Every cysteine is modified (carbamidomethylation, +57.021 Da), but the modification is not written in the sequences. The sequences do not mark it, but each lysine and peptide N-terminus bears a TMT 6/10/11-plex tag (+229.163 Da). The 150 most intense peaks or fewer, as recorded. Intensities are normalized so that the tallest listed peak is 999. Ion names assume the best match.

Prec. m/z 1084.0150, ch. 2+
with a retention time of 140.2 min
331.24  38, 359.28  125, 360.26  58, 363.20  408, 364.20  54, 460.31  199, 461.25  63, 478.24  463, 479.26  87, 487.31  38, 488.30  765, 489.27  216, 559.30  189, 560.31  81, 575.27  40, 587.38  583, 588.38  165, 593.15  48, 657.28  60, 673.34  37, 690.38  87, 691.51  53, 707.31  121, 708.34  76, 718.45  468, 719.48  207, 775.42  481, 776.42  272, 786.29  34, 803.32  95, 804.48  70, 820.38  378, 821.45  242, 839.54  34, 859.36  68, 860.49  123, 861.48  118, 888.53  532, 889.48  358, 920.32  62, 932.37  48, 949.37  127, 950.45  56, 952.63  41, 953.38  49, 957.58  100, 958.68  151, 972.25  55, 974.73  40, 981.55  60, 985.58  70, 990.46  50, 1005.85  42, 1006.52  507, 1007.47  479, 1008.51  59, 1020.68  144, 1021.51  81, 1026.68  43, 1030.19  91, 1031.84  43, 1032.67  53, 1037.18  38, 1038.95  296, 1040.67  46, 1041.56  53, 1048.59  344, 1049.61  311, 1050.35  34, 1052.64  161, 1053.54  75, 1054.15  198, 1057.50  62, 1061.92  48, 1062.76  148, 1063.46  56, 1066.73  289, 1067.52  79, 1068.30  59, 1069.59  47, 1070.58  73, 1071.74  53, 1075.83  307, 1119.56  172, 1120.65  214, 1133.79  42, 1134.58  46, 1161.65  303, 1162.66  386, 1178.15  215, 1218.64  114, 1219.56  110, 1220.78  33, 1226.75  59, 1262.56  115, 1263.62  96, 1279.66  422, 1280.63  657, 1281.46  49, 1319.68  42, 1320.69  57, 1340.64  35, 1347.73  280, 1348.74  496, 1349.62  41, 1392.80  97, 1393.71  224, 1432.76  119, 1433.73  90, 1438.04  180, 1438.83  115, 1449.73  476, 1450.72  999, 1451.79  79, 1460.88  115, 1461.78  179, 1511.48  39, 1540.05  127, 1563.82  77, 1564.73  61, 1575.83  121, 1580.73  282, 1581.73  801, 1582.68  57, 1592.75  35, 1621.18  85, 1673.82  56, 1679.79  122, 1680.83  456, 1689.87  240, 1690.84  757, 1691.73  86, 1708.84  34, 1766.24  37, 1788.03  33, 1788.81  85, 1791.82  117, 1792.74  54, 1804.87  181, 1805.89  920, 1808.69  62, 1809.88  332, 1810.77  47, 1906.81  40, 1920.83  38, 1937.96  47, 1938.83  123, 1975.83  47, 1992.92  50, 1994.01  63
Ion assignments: y3 +TSR (363.20); y4 +D (478.24); y6 +ND (707.31); y7 +L (820.38); y8 +E (949.37); y9 +G (1006.52); y10 +I (1119.56); y11 +C (1279.66); y12 +L (1392.80); y13 +G (1449.73); y14 +M (1580.73); y15 +V (1679.79); b1 +E (359.28); b2 +E (488.30); b3 +V (587.38); b4 +M (718.45); b5 +G (775.42); b6 +L (888.53); b7 +C (1048.59); b8 +I (1161.65); b9 +G (1218.64); b10 +E (1347.73); b11 +L (1460.88); b13 +ND (1689.87); b14 +D (1804.87); b16 +TS (1992.92); y5-18 (575.27); y7-17 (803.32); y8-17 (932.37); y11-17 (1262.56); y14-17 (1563.82); y16-17 (1791.82); a1 (331.24); a3 (559.30); a4 (690.38); a6 (860.49); a10 (1319.68); a2 or y4-18 (460.31); a11 or y13-17 (1432.76); y3 isotope (364.20); y4 isotope (479.26); b2 isotope (489.27); b3 isotope (588.38); b4 isotope (719.48); b5 isotope (776.42); y7 isotope (821.45); b6 isotope (889.48); y8 isotope (950.45); b9 isotope (1219.56); y11-17 isotope (1263.62); y14-17 isotope (1564.73); y16-17 isotope (1792.74); b16 isotope (1994.01)
Interpretation: EEVMGLCIGELNDDTSR (confident)
Molecular formula: C85[13C]4H148N23[15N]O34S2; Intensity explained: 46%; Cleavages seen: 14 of 16; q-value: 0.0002; Protein match: Isoform 3 of Lys-63-specific deubiquitinase BRCC36 (BRCC3, P46736-3); Observed mass: 2166.015 Da; Residues whose order the peaks leave open: N12-D13, T15-S16

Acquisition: Material from Homo sapiens was analysed. Digestion protease: trypsin. Mass spectrometer Orbitrap Fusion Lumos, fragmentation CID. Fragments were measured at unit resolution, so match them within 0.5 m/z.